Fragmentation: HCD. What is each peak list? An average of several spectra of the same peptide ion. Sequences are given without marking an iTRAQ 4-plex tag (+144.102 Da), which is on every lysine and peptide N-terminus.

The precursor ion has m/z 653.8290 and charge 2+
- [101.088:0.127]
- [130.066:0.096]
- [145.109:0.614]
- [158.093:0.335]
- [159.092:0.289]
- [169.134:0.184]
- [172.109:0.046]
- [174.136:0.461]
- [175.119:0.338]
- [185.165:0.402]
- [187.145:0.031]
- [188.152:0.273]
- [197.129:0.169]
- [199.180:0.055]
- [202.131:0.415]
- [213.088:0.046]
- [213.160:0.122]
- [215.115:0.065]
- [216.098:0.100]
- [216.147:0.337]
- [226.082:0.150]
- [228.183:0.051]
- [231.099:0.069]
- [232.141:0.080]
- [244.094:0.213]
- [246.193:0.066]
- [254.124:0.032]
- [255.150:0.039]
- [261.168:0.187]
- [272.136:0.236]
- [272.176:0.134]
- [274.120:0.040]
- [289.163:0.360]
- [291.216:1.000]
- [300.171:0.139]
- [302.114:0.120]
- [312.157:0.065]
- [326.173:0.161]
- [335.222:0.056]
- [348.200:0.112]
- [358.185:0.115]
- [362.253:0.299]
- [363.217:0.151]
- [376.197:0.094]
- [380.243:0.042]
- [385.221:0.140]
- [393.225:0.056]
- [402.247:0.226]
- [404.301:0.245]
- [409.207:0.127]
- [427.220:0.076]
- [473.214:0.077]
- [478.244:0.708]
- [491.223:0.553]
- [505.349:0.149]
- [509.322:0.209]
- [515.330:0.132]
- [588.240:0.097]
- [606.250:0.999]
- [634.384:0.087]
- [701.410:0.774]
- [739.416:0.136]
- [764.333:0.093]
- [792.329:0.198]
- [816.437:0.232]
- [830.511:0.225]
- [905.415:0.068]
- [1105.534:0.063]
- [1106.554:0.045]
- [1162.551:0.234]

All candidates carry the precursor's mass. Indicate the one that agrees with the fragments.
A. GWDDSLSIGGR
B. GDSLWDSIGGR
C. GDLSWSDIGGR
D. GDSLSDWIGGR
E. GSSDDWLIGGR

Chosen: E (GSSDDWLIGGR). b and y ions that find a matching peak: 7 for A, 7 for B, 7 for C, 7 for D and 14 for E.

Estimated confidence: almost certain
Fragment matches: intact tag (145.109), y1-NH3 (158.093), immonium W (159.092), a1 (174.136), y1 (175.119), b1 (202.131), y2-NH3 (215.115), y2 (232.141), a2 (261.168), y3-NH3 (272.136), int WL-CO (272.176), int DW-CO (274.120), b2 (289.163), int WL (300.171), int DW (302.114), a3 (348.200), b3-H2O (358.185), b3 (376.197), y4-NH3 (385.221), y4 (402.247), b4-H2O (473.214), b4 (491.223), y5 (515.330), b5-H2O (588.240), b5 (606.250), y6 (701.410), a6 (764.333), b6 (792.329), y7 (816.437), b7 (905.415), y10 (1105.534), y10 13C (1106.554)